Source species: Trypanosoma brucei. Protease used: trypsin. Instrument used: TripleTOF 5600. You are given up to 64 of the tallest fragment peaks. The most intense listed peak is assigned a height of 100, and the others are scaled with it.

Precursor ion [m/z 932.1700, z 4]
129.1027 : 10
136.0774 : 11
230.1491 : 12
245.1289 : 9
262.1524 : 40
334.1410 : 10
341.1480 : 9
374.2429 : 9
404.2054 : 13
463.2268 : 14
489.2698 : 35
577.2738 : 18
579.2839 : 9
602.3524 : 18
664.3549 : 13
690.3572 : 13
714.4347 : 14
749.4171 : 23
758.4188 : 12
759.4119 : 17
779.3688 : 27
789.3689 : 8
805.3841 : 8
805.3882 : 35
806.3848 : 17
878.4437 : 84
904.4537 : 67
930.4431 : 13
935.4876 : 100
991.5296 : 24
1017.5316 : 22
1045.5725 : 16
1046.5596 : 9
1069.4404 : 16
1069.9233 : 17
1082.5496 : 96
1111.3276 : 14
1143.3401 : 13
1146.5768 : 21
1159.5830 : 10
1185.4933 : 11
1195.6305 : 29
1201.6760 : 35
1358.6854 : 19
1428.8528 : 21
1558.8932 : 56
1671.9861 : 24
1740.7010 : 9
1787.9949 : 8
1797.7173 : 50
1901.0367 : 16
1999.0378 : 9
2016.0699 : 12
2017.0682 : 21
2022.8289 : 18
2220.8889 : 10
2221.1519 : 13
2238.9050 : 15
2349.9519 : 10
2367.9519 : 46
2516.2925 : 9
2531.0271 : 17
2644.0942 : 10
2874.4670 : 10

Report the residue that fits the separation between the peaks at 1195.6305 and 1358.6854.
Measured gap 163.0549 versus residue mass 163.0633: a match to tyrosine (Y).

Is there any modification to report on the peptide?
Yes; methylthio (MMTS) blocking on C14 and methylthio (MMTS) blocking on C15.

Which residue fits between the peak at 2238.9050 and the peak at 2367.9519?
Peak-to-peak difference 129.0469; matches glutamate (E), residue mass 129.0426.

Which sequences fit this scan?
TKPFSSVQFHPEGC(+45.99)C(+45.99)GPQDTEYLFGEFIDQVK
Certainty: high

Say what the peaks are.
129.1027 is y1-H2O+ | 136.0774 is imm Y | 230.1491 is b2+ | 245.1289 is internal-PF | 334.1410 is internal-FGE | 341.1480 is internal-PQD | 374.2429 is y3+ | 489.2698 is y4+ | 602.3524 is y5+ | 749.4171 is y6+ | 878.4437 is y7+ | 935.4876 is y8+ | 1069.4404 is b19++ | 1082.5496 is y9+ | 1159.5830 is b10+ | 1195.6305 is y10+ | 1358.6854 is y11+ | 1740.7010 is b15+ | 1797.7173 is b16+ | 2022.8289 is b18+ | 2220.8889 is b20-H2O+ | 2238.9050 is b20+ | 2349.9519 is b21-H2O+ | 2367.9519 is b21+ | 2531.0271 is b22+ | 2644.0942 is b23+

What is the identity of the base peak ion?
Assignment for m/z 935.4876: y8+, i.e. the last 8 residues (GEFIDQVK), charge 1+.

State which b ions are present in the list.
b2, b10, b15, b16, b18, b19, b20, b21, b22 and b23.

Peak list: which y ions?
y3, y4, y5, y6, y7, y8, y9, y10 and y11.

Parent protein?
Carbamoyl phosphate synthase arginine-specific large chain (Tb05.6E7.720, Q57U86), residues 329 to 360.